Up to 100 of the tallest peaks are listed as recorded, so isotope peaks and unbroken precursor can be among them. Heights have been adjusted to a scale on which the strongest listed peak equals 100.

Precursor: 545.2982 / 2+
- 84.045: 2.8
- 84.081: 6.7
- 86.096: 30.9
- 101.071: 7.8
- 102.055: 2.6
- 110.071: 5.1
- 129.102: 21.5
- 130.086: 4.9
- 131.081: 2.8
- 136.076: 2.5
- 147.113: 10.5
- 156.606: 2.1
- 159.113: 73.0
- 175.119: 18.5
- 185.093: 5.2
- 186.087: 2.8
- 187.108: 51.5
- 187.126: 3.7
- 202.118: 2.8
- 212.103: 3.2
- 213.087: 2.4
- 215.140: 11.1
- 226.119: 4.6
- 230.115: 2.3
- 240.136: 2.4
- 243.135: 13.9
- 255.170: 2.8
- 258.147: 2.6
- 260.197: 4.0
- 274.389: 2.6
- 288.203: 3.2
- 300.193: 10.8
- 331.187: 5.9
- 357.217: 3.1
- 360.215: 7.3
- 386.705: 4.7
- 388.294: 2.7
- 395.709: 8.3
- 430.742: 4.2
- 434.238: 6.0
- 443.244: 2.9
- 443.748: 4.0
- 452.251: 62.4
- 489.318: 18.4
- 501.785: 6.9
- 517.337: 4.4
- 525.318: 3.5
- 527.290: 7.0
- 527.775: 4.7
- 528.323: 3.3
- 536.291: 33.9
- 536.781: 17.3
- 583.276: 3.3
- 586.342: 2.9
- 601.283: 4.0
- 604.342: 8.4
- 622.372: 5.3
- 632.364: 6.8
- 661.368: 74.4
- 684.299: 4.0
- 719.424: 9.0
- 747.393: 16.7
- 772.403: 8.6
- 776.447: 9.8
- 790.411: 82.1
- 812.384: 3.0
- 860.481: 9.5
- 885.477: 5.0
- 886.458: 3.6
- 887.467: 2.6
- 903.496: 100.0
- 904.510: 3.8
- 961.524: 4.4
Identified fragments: 175.119 -> y1 +R, 489.318 -> y4 +SVK, 604.342 -> y5 +D, 661.368 -> y6 +G, 331.187 -> y6(2+), 790.411 -> y7 +E, 395.709 -> y7(2+), 903.496 -> y8 +L, 452.251 -> y8(2+), 501.785 -> y9(2+) +V, 187.108 -> b2 +SV, 300.193 -> b3 +L, 601.283 -> b6 +EGD, 772.403 -> y7-H2O, 386.705 -> y7-H2O(2+), 885.477 -> y8-H2O, 886.458 -> y8-NH3, 443.244 -> y8-H2O(2+), 583.276 -> b6-H2O, 159.113 -> a2, 536.291 -> p-H2O(2+), 536.781 -> p-NH3(2+), 215.140 -> int(LE-CO), 243.135 -> int(LE), 84.045 -> Imm-E-H2O, 84.081 -> Imm-K-NH3, 86.096 -> Imm-L/I, 102.055 -> Imm-E, 887.467 -> y8-NH3+i
Peptide matches:
1. SVLEGDSVKR - confident
Calculated mass: 1088.5826 Da; Error: -0.7 ppm; Bond coverage: 7 of 9; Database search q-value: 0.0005; Protein: ATP synthase subunit alpha (TGME49_204400, S8F8X7); Protein positions: 132-141; Protein's organism: Toxoplasma gondii; Measured neutral mass: 1088.582 Da

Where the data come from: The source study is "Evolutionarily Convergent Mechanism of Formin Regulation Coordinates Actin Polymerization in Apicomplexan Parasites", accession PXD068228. Sample organism: Toxoplasma gondii ME49. Conditions of this sample: strain: ME49; extract: in-gel tryptic digest. Protease for the digest: trypsin. Which instrument? Orbitrap Eclipse.